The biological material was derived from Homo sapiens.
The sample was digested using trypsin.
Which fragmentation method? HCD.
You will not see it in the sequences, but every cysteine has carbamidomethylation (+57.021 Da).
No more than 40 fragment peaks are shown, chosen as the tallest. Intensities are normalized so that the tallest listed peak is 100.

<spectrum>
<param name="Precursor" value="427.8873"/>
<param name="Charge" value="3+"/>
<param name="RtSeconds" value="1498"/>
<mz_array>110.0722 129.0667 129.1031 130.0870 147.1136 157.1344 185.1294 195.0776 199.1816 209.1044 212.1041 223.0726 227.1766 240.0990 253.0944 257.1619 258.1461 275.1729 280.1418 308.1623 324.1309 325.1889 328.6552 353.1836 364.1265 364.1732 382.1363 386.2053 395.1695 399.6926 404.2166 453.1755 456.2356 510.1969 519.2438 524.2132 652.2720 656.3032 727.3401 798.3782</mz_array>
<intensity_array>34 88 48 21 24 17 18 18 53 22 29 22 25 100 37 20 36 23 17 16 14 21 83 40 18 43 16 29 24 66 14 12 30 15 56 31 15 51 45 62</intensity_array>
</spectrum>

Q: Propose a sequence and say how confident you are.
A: EQLLAAHDEQK 99%

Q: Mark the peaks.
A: y1 = 147.1136; y2 = 275.1729; y3 = 404.2166; y4 = 519.2438; y5 = 656.3032; y5++ = 328.6552; y6 = 727.3401; y6++ = 364.1732; y7 = 798.3782; y7++ = 399.6926; y8++ = 456.2356; y1-H2O = 129.1031; y1-NH3 = 130.0870; y2-H2O = 257.1619; y2-NH3 = 258.1461; y3-H2O = 386.2053; b2-H2O = 240.0990; b3-H2O = 353.1836; int(LA-CO) = 157.1344; int(LA) = 185.1294; int(LL-CO) = 199.1816; int(AH) = 209.1044; int(LL) = 227.1766; int(HD) = 253.0944; int(AAH) = 280.1418; int(AHD) = 324.1309; int(HDE-H2O) = 364.1265; int(HDE) = 382.1363; int(AAHD) = 395.1695; int(AHDE) = 453.1755; int(HDEQ) = 510.1969; imm H = 110.0722

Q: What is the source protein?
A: Transcription factor SOX-5 (SOX5, P35711), residues 214 to 224; it is shared, with other genes numbering 1.